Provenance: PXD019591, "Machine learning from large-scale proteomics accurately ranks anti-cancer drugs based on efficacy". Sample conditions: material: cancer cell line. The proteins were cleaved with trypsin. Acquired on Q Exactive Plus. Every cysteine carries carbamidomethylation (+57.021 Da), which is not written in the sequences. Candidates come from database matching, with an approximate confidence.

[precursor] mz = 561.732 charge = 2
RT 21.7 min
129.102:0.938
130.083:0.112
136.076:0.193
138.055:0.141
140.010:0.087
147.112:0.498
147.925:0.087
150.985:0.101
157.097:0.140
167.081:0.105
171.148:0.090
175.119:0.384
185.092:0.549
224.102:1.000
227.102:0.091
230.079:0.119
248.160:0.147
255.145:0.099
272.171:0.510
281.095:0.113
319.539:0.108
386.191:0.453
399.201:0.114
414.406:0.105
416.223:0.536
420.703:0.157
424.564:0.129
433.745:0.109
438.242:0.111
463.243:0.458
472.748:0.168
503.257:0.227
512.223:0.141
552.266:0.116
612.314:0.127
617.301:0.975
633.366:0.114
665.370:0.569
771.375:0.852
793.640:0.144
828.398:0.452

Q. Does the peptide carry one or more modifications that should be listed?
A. Yes, modified as follows: phosphorylation on S3.

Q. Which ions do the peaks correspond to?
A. 175.119 is y1; 416.223 is y4; 503.257 is y5; 617.301 is y6; 771.375 is y8; 386.191 is y8^2; 185.092 is b2; 399.201 is y4-NH3; 420.703 is y9-H3PO4^2; 167.081 is b2-H2O; 157.097 is a2

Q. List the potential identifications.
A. SPS(+79.97)PGNSPSGR (0.98)